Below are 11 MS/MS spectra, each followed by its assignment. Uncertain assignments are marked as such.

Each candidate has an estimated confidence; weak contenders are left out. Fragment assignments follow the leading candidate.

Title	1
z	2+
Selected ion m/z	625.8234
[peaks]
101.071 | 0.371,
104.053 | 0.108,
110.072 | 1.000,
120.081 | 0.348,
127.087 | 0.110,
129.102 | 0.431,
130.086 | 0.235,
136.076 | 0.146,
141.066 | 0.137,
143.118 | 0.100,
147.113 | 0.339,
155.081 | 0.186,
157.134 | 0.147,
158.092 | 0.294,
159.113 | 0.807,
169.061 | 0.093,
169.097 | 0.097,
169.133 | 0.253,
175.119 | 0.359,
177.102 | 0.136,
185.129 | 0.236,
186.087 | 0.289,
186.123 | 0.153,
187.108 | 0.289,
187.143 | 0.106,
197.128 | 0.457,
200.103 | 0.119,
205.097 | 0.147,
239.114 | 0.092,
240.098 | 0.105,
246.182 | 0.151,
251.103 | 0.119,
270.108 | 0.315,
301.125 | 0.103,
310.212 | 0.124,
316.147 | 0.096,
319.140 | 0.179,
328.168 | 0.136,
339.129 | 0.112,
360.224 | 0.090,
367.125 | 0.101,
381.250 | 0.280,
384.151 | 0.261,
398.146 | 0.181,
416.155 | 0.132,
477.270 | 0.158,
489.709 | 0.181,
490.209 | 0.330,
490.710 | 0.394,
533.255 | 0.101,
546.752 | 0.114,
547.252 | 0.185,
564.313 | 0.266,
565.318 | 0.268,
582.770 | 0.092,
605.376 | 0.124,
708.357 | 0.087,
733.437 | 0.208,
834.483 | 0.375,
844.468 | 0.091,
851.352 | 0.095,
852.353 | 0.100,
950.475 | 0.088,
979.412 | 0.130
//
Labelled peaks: 175.12 [y1], 605.38 [y5], 733.44 [y6], 834.48 [y7], 416.16 [b3], 158.09 [y1-NH3], 477.27 [y8-H2O 2+], 398.15 [b3-H2O], 251.10 [a2], 101.07 [immonium Q], 110.07 [immonium H], 120.08 [immonium F], 136.08 [immonium Y]
Leading candidate: DYHTQALVFR at M+1
P(correct): 75%
Alternatives: none close

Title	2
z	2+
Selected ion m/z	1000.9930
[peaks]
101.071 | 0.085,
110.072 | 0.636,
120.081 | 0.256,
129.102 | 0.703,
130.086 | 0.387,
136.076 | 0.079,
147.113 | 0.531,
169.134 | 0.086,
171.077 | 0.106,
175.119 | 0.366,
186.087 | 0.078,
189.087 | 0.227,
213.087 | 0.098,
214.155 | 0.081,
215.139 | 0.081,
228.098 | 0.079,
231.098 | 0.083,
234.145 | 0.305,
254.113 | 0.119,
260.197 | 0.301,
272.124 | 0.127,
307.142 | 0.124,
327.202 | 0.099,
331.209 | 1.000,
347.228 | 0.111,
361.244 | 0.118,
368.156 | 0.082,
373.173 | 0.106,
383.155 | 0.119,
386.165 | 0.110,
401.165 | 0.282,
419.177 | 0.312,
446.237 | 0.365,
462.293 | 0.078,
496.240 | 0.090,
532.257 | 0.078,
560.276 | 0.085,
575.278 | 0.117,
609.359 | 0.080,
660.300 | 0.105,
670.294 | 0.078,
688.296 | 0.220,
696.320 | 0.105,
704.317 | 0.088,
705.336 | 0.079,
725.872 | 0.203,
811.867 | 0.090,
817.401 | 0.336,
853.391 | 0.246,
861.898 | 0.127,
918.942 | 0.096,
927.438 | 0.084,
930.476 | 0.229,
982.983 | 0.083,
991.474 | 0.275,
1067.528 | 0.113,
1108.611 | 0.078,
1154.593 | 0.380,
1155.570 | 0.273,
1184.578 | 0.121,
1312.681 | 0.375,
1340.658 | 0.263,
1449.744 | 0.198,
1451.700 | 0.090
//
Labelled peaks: 147.11 [y1], 260.20 [y2], 361.24 [y3], 462.29 [y4], 609.36 [y5], 1108.61 [y9], 1312.68 [y11], 1449.74 [y12], 189.09 [b2], 688.30 [b7], 991.47 [b10], 496.24 [b10 2+], 696.32 [b13 2+], 927.44 [b17 2+], 129.10 [y1-H2O], 130.09 [y1-NH3], 171.08 [b2-H2O], 228.10 [b3-H2O], 386.17 [b5-H2O], 670.29 [b7-H2O], 811.87 [b15-NH3 2+], 861.90 [b16-H2O 2+], 918.94 [b17-NH3 2+], 110.07 [immonium H], 120.08 [immonium F]
Leading candidate: STGSAFHGFVRDEFTTLK at M+1
P(correct): 99%
Alternatives: none close

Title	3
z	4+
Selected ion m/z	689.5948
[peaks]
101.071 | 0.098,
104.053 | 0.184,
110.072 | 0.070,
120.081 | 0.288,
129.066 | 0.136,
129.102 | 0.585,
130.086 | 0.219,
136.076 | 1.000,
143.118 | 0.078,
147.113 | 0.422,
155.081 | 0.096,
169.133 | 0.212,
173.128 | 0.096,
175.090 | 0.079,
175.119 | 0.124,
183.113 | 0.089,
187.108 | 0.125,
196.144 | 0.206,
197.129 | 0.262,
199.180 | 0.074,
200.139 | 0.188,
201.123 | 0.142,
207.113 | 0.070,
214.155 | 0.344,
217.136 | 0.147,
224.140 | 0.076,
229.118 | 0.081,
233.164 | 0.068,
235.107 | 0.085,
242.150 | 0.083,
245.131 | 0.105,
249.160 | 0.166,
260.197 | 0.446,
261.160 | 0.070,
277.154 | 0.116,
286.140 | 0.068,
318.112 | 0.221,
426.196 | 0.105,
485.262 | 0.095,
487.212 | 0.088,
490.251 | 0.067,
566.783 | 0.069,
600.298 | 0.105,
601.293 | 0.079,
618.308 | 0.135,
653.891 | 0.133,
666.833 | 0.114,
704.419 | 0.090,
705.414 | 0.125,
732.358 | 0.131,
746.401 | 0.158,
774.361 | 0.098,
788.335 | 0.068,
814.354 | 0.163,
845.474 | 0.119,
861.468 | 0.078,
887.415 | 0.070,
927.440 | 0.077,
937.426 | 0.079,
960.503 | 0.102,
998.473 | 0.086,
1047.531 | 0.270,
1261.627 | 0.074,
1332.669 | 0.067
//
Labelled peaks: 147.11 [y1], 260.20 [y2], 490.25 [y4], 618.31 [y5], 746.40 [y6], 845.47 [y7], 960.50 [y8], 1047.53 [y9], 1261.63 [y11], 1332.67 [y12], 666.83 [y12 2+], 732.36 [y13 2+], 242.15 [b2], 129.10 [y1-H2O], 130.09 [y1-NH3], 600.30 [y5-H2O], 224.14 [b2-H2O], 426.20 [b4-H2O], 814.35 [b8-NH3], 927.44 [b9-NH3], 998.47 [b10-NH3], 101.07 [a1], 214.16 [a2], 173.13 [internal IS-CO], 183.11 [internal IS-H2O], 187.11 [internal VS], 201.12 [internal IS], 207.11 [internal AY-CO], 217.14 [internal LM-CO], 229.12 [internal DL], 235.11 [internal AY], 245.13 [internal LM], 249.16 [internal YL-CO], 277.15 [internal YL], 286.14 [internal GDL], 318.11 [internal MAD], 487.21 [internal KQDD], 104.05 [immonium M], 136.08 [immonium Y]
Leading candidate: QISDSKGDLAYLMADVSDVKQDDIK at M+1
P(correct): 99%
Alternatives: none close

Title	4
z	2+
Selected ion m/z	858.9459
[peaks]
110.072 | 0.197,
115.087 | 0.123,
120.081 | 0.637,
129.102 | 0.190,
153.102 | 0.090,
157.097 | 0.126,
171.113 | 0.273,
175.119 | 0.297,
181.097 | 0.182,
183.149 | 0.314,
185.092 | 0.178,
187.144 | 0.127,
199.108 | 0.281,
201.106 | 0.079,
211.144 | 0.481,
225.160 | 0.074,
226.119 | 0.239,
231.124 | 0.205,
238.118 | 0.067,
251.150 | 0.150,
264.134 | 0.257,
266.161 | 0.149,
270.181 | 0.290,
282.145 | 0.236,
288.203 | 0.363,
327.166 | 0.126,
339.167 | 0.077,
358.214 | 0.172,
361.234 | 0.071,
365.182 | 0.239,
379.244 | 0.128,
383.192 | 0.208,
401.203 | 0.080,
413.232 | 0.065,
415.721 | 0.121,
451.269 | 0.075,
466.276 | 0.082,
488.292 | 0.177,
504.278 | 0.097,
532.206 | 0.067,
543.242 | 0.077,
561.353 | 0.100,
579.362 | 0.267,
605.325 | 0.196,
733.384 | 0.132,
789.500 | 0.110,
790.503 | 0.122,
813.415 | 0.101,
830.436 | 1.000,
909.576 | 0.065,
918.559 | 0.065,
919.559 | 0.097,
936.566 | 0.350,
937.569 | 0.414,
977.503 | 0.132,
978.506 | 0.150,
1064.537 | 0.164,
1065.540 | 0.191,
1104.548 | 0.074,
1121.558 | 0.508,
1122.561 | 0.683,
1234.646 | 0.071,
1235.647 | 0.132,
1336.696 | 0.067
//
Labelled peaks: no assignments
Leading candidate: no peptide assigned

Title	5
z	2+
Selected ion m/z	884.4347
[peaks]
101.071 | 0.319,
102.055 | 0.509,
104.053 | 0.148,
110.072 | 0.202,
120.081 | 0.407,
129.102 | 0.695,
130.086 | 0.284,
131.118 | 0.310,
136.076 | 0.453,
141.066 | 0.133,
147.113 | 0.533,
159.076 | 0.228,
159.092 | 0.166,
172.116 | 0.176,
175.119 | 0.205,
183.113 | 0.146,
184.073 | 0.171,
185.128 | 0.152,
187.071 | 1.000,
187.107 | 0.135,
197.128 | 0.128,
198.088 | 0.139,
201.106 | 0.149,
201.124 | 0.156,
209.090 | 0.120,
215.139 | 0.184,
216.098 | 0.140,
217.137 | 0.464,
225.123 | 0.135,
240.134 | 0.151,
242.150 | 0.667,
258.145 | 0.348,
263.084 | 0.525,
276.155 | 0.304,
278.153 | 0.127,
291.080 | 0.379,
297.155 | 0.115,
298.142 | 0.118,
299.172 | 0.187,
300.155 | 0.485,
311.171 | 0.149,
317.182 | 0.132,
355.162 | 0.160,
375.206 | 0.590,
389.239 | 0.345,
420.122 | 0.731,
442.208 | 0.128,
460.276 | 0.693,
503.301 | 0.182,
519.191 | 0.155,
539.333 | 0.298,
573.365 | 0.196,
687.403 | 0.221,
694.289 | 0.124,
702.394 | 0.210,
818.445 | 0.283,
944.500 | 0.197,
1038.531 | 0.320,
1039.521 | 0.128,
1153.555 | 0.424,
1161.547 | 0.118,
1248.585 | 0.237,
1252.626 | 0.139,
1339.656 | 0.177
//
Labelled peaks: 147.11 [y1], 276.16 [y2], 389.24 [y3], 460.28 [y4], 573.37 [y5], 687.40 [y6], 818.45 [y7], 1038.53 [y9], 1153.56 [y10], 1252.63 [y11], 1339.66 [y12], 187.07 [b2], 300.16 [b3], 129.10 [y1-H2O], 130.09 [y1-NH3], 258.15 [y2-H2O], 159.08 [a2], 299.17 [internal NIA], 101.07 [immonium Q], 102.06 [immonium E], 104.05 [immonium M], 136.08 [immonium Y]
Leading candidate: GELQSVDGYMNIALEK at M+1
P(correct): 95%
Alternatives: none close

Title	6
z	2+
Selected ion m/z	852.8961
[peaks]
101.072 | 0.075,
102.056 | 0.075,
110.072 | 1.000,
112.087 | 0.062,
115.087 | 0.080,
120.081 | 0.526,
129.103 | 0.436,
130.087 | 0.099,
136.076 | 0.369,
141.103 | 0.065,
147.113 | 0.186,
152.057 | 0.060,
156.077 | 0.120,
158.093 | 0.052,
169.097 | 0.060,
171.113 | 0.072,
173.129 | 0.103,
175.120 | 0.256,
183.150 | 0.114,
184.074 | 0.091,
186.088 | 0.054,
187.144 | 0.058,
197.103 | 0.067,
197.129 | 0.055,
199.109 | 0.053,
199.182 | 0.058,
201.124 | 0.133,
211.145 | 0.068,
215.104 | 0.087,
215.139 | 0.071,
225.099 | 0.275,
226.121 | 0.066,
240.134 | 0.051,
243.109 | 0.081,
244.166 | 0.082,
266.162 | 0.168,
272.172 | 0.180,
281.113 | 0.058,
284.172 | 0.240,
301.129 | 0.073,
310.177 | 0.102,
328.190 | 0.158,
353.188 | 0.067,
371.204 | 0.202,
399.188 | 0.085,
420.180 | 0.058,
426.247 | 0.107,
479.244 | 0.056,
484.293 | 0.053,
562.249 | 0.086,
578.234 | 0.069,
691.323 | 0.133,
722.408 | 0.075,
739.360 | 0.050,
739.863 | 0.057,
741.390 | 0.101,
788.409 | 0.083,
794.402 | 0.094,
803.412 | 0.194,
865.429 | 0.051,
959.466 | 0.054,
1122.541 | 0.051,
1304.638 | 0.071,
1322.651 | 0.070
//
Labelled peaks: 147.11 [y1], 284.17 [y2], 371.20 [y3], 484.29 [y4], 865.43 [y7], 420.18 [b7 2+], 129.10 [y1-H2O], 130.09 [y1-NH3], 266.16 [y2-H2O], 353.19 [y3-H2O], 426.25 [b4-H3PO4], 741.39 [b7-H3PO4], 959.47 [b9-H3PO4], 1122.54 [b10-H3PO4], 1322.65 [b12-H3PO4], 803.41 [precursor-H3PO4 2+], 110.07 [immonium H], 112.09 [immonium R-NH3], 136.08 [immonium Y]
Leading candidate: RISS(+79.97)ISDMSYLSHK at M+1
P(correct): 45%
Alternatives: RIS(+79.97)SISDMSYLSHK at M+1 [25%]; RISSIS(+79.97)DMSYLSHK at M+1 [25%]
These differ only in where the modification sits.

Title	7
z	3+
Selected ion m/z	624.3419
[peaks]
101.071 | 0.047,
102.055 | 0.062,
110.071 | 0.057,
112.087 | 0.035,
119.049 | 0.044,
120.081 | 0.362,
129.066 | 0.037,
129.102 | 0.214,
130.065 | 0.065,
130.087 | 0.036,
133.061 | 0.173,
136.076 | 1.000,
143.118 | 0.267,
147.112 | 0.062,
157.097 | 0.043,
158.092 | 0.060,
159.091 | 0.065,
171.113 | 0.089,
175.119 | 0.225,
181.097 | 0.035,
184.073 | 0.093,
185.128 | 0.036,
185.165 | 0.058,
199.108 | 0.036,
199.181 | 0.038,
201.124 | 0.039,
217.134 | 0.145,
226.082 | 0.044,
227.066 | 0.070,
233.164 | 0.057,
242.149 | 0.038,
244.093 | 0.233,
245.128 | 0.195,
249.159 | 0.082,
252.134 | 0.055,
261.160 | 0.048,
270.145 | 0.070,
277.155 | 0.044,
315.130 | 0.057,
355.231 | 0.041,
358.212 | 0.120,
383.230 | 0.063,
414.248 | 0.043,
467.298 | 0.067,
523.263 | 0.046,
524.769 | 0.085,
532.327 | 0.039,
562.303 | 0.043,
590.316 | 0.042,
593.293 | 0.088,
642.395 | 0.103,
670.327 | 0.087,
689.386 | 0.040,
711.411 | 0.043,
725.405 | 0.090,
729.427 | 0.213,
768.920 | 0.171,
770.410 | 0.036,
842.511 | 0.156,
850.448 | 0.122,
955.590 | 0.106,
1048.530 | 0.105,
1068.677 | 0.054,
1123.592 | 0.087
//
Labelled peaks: 175.12 [y1], 532.33 [y4], 1123.59 [y9], 562.30 [y9 2+], 725.41 [y12 2+], 768.92 [y13 2+], 850.45 [y14 2+], 171.11 [b2], 158.09 [y1-NH3], 143.12 [a2], 358.21 [internal PLF], 414.25 [internal SGIR], 112.09 [immonium R-NH3], 120.08 [immonium F], 136.08 [immonium Y]
Leading candidate: GIYSGIRPPYFSPLFR at M+1
P(correct): 80%
Alternatives: none close

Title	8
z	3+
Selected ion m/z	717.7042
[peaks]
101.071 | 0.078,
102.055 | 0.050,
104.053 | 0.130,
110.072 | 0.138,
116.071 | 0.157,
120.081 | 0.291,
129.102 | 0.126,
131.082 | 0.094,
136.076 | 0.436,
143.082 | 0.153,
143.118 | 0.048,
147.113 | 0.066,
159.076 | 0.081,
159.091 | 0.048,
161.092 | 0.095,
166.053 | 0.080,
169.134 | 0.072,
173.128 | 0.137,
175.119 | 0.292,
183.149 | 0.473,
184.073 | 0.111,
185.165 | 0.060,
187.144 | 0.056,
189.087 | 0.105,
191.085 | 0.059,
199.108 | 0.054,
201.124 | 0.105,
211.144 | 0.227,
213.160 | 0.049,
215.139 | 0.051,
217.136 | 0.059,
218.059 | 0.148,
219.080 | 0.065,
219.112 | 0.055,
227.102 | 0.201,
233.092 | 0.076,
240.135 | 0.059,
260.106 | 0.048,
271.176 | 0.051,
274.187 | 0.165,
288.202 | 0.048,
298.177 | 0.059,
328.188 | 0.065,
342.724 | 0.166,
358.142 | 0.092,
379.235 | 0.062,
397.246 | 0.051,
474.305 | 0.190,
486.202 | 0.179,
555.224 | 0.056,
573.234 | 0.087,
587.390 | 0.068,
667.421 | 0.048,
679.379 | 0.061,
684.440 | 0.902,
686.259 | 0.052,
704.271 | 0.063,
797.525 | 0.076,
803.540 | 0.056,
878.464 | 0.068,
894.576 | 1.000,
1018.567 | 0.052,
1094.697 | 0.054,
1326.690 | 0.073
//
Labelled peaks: 175.12 [y1], 288.20 [y2], 474.31 [y4], 587.39 [y5], 684.44 [y6], 342.72 [y6 2+], 797.53 [y7], 894.58 [y8], 1094.70 [y10], 189.09 [b2], 271.18 [y2-NH3], 161.09 [a2], 173.13 [internal SL-CO], 183.15 [internal LP-CO], 185.17 [internal VI-CO], 191.09 [internal SM-CO], 199.11 [internal TP], 201.12 [internal SL], 211.14 [internal LP], 213.16 [internal VI], 219.08 [internal SM], 227.10 [internal PE], 260.11 [internal MQ], 298.18 [internal SLP], 358.14 [internal PEM], 397.25 [internal PISV], 486.20 [internal PEMQ], 573.23 [internal PEMQS], 704.27 [internal PEMQSM], 101.07 [immonium Q], 102.06 [immonium E], 104.05 [immonium M], 136.08 [immonium Y]
Leading candidate: STPEMQSMYSLPLPISVIR at M+2
P(correct): 80%
Alternatives: STPEMQ(+0.98)SMYSLPLPISVIR at M+1 [15%]
The extra dalton could be deamidation or an isotope peak.

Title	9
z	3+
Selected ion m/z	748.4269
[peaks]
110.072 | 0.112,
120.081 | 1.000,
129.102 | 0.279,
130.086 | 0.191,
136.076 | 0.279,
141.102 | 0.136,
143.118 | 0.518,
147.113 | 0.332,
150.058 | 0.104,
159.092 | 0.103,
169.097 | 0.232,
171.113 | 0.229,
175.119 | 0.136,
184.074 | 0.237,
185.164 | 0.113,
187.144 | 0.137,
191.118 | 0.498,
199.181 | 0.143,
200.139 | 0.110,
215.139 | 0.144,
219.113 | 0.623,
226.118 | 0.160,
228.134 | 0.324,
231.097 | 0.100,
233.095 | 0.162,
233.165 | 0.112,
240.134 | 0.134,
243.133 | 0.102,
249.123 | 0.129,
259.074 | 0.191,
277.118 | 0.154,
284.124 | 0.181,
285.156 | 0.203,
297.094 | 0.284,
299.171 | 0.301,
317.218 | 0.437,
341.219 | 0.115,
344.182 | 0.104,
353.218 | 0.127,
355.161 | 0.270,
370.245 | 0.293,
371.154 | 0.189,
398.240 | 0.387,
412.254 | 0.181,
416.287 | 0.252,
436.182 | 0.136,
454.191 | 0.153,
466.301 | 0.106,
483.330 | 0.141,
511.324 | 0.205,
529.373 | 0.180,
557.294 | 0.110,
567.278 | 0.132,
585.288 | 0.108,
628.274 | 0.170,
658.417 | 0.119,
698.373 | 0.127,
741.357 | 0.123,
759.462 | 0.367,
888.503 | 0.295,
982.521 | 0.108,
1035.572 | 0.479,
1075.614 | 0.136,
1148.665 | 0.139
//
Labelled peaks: 147.11 [y1], 317.22 [y3], 416.29 [y4], 529.37 [y5], 658.42 [y6], 759.46 [y7], 888.50 [y8], 1035.57 [y9], 1148.67 [y10], 171.11 [b2], 228.13 [b3], 285.16 [b4], 398.24 [b5], 511.32 [b6], 982.52 [b11], 129.10 [y1-H2O], 130.09 [y1-NH3], 143.12 [a2], 200.14 [a3], 370.25 [a5], 483.33 [a6], 141.10 [internal PA-CO], 169.10 [internal PA], 187.14 [internal TL-CO], 215.14 [internal TL], 231.10 [internal ET], 243.13 [internal EL], 249.12 [internal FE-CO], 277.12 [internal FE], 284.12 [internal PAN(+0.98)], 341.22 [internal GGII], 344.18 [internal TEL], 371.15 [internal PAN(+0.98)S], 585.29 [internal PAN(+0.98)STL], 120.08 [immonium F]
Leading candidate: AVGGIIPAN(+0.98)STLIFETELVGIK
P(correct): 60%
Alternatives: AVGGIIPANSTLIFETELVGIK at M+1 [35%]
The extra dalton could be deamidation or an isotope peak.

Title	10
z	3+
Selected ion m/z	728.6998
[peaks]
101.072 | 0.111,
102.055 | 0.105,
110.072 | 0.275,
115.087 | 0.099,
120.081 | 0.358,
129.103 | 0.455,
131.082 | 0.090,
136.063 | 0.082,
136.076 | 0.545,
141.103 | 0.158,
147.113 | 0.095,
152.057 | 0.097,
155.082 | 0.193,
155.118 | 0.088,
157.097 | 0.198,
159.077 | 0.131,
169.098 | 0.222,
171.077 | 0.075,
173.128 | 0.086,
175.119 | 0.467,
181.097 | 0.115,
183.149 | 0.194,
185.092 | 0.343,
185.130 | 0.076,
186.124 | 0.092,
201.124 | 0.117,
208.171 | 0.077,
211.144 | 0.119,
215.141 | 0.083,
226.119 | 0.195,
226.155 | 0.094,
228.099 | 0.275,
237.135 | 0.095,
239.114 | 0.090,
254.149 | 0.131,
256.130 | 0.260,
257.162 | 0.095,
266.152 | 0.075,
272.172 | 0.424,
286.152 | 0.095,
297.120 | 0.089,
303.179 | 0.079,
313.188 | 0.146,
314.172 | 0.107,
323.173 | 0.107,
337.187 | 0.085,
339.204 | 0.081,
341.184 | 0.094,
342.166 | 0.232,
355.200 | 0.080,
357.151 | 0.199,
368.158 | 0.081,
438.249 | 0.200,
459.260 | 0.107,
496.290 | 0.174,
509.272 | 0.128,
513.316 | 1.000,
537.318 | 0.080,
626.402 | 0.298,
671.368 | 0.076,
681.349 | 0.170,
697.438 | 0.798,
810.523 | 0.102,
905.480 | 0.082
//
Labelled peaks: 175.12 [y1], 303.18 [y2], 513.32 [y4], 257.16 [y4 2+], 626.40 [y5], 697.44 [y6], 810.52 [y7], 185.09 [b2], 256.13 [b3], 509.27 [b6], 286.15 [y2-NH3], 496.29 [y4-NH3], 157.10 [a2], 226.12 [internal APG], 254.15 [internal PGV], 266.15 [internal PAP], 323.17 [internal PAPG], 339.20 [internal PIQ], 355.20 [internal PGVT], 101.07 [immonium Q], 136.08 [immonium Y]
Leading candidate: SPAPGVTSTYSGS(+79.97)TIALPIQR at M+1
P(correct): 25%
Alternatives: SPAPGVTSTYS(+79.97)GSTIALPIQR at M+1 [25%]; SPAPGVTSTY(+79.97)SGSTIALPIQR at M+1 [10%]; SPAPGVTSTYSGST(+79.97)IALPIQR at M+1 [10%]
These differ only in where the modification sits.

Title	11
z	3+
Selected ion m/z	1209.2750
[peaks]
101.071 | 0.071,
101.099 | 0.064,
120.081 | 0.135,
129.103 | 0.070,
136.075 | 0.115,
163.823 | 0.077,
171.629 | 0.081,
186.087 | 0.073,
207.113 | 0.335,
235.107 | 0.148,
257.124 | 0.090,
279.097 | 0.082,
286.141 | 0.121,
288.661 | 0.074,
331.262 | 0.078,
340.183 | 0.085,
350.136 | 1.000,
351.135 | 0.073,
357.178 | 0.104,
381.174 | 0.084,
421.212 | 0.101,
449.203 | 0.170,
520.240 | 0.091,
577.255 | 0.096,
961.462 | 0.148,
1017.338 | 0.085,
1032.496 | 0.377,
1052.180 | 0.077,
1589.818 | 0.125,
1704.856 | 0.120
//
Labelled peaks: 961.46 [y8], 1032.50 [y9], 1589.82 [y14], 1704.86 [y15], 235.11 [b2], 350.14 [b3], 449.20 [b4], 520.24 [b5], 577.26 [b6], 129.10 [y1-H2O], 207.11 [a2], 186.09 [internal GQ], 257.12 [internal AGQ], 279.10 [internal YD], 286.14 [internal DVA], 101.07 [immonium Q], 120.08 [immonium F], 136.08 [immonium Y]
Leading candidate: AYDVAGQISPAETFQELVDPFTLVAGYLESQHK at M+2
P(correct): 85%
Alternatives: none close

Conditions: In terms of species, the sample is from Neurospora crassa. Peptides were produced with trypsin as the protease. Tandem mass spectra were obtained on Q Exactive.